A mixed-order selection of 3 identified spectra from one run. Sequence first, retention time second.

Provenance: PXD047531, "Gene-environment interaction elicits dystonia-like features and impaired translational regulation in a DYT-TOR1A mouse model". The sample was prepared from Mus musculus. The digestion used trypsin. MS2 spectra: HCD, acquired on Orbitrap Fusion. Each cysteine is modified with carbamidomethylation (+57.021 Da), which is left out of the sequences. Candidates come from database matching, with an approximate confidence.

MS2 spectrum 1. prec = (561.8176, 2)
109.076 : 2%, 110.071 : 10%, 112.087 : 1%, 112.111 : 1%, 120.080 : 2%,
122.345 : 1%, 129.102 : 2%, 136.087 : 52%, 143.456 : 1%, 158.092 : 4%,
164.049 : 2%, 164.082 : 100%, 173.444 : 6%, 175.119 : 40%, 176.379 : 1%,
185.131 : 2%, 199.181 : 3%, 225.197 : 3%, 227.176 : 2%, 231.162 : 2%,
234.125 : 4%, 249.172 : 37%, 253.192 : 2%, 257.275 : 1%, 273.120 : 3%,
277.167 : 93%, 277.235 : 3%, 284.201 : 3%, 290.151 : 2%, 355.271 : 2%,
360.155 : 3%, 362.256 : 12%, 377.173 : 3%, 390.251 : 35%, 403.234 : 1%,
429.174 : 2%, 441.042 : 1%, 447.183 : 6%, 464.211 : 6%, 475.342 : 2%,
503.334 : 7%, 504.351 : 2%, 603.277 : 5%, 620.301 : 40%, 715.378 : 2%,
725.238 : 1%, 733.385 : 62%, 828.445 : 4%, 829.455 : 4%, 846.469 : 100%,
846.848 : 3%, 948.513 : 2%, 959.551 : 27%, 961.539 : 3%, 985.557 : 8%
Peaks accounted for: imm H (110.071) | imm R-17 (112.087) | a1 (136.087) | y1-17 (158.092) | b1 (164.082) | y1 (175.119) | internal-LI-28 (199.181) | internal-LI (227.176) | a2 (249.172) | y2-17 (273.120) | b2 (277.167) | y2 (290.151) | y3-17 (360.155) | a3 (362.256) | b3 (390.251) | y4-17 (447.183) | y4 (464.211) | a4 (475.342) | b4 (503.334) | y6-17 (603.277) | y6 (620.301) | y7-18 (715.378) | y7 (733.385) | y8 (846.469) | b9 (948.513) | y9 (959.551)
Assignment: [Delta:H(2)C(2)]-HLIIGVSSDR (90%)
RT (min): 31.3

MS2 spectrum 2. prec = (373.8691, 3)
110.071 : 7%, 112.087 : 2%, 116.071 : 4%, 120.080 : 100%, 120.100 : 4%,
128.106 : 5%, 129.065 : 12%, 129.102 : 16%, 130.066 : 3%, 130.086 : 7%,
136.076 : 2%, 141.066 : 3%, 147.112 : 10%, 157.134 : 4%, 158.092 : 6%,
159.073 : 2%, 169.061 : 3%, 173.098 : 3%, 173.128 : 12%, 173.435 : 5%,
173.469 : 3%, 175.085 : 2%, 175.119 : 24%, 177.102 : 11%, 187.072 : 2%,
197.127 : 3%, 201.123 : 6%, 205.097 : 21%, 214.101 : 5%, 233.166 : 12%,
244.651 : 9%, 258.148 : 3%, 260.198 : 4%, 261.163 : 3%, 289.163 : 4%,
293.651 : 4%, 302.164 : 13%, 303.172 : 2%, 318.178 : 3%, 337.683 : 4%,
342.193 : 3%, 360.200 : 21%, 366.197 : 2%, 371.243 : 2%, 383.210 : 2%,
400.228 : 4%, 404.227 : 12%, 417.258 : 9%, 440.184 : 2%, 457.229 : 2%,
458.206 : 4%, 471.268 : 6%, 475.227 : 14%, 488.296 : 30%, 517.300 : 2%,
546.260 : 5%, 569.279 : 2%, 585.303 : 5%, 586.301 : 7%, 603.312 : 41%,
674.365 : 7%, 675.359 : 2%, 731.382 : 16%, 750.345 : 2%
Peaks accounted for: imm R-17 (112.087) | imm F (120.080) | b2 (129.065) | y1-18 (129.102) | y1-17 (130.086) | y1 (147.112) | internal-FG-28 (177.102) | internal-AN[Deamidated] (187.072) | internal-FG (205.097) | y4^2+ (244.651) | y5-17^2+ (293.651) | y5^2+ (302.164) | y6^2+ (337.683) | y7^2+ (366.197) | y3-17 (400.228) | y3 (417.258) | y4-17 (471.268) | y4 (488.296) | y5-17 (586.301) | y5 (603.312) | y6 (674.365) | y7 (731.382)
Assignment: GALFGAN[Deamidated]ANRK (99%)
RT (min): 24.4

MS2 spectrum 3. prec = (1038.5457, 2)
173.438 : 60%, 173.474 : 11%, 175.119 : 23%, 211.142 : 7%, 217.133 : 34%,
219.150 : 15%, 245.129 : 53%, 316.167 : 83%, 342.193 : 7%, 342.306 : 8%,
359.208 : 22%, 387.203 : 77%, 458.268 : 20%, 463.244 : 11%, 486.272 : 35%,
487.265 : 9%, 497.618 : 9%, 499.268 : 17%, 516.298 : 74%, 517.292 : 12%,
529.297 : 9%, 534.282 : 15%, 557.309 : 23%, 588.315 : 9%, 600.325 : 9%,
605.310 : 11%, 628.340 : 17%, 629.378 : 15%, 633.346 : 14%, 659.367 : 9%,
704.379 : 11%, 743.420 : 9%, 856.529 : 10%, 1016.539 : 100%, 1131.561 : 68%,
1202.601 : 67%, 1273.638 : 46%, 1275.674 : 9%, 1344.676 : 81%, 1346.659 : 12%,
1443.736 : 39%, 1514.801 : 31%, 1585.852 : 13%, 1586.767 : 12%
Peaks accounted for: y1 (175.119) | internal-IP (211.142) | internal-PF-28 (217.133) | a2 (219.150) | internal-PF (245.129) | internal-PFA (316.167) | internal-PFAA (387.203) | internal-PFAAV (486.272) | y4-17 (499.268) | y4 (516.298) | internal-PFAAVA (557.309) | y5 (629.378) | b6 (633.346) | y6 (743.420) | y8 (1016.539) | y9 (1131.561) | y10 (1202.601) | y11 (1273.638) | y12 (1344.676) | y13 (1443.736) | y14 (1514.801)
Assignment: FVPFAAVAAAN[Deamidated]CINIPLMR (99%)
RT (min): 40.4